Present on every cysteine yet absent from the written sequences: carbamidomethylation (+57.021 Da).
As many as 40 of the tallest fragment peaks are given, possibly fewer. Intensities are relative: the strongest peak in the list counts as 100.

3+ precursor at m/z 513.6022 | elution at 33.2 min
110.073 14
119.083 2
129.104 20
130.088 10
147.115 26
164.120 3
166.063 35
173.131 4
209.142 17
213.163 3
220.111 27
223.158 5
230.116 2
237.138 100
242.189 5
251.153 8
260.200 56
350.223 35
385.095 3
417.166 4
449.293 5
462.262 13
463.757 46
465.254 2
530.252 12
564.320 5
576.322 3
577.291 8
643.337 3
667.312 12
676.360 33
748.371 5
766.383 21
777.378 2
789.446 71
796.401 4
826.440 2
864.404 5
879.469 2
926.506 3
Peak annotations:
y1 +K	147.115
y8	864.404
b5	576.322
y1-NH3	130.088
Matches:
* KVFNSVSSAEVDEK, tentative
Measured neutral mass: 1537.785 Da

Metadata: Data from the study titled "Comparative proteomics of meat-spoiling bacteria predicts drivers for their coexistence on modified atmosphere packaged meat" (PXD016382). The sample: material: bacterial cells; medium: meat simulation medium; time: exponential growth phase. Digest: trypsin. Acquired on Q Exactive HF-X with HCD.